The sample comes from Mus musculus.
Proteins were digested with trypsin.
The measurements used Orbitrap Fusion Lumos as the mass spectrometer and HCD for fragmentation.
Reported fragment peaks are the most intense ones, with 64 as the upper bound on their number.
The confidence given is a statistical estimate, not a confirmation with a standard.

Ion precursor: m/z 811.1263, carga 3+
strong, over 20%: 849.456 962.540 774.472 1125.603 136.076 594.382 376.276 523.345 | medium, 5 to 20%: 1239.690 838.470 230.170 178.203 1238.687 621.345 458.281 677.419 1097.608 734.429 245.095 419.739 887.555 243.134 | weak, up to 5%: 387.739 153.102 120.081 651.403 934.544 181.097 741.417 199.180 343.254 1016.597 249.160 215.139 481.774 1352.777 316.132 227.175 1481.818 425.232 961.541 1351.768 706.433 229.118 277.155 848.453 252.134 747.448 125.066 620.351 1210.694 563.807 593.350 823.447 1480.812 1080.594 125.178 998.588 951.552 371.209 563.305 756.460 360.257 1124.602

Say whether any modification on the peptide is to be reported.
Yes. On the peptide: a TMT 6/10/11-plex tag on the N-terminus, oxidation on M13 and a TMT 6/10/11-plex tag on K16.

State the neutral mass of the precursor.
Multiplying (m/z − 1.00728) by 3 gives a neutral mass of 2430.357 Da.

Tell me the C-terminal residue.
K, lysine.

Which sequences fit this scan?
(+229.16)-LDYIDLYIIELPM(+15.99)AFK(+229.16)
Posterior probability: 0.99

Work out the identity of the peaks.
376.28,y1
523.35,y2
594.38,y3
741.42,y4
371.21,y4++
838.47,y5
419.74,y5++
951.55,y6
1080.59,y7
343.25,b1
458.28,b2
621.35,b3
734.43,b4
849.46,b5
962.54,b6
1125.60,b7
1238.69,b8
1351.77,b9
1480.81,b10
677.42,y4-CH4SO
774.47,y5-CH4SO
387.74,y5-CH4SO++
887.56,y6-CH4SO
1016.60,y7-CH4SO
593.35,a3
706.43,a4
934.54,a6
1097.61,a7
1210.69,a8
199.18,internal-II-CO
215.14,internal-IE-CO
227.18,internal-II
229.12,internal-ID
243.13,internal-IE
245.10,internal-PM(+15.99)
249.16,internal-YI-CO
277.16,internal-YI
316.13,internal-PM(+15.99)A
120.08,imm. F
136.08,imm. Y
230.17,intact tag
1239.69,b8 isotope
1352.78,b9 isotope
1481.82,b10 isotope

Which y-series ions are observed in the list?
y1, y2, y3, y4, y5, y6 and y7.

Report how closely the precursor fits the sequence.
Using the theoretical m/z of 811.1248, one obtains an error of +1.8 ppm.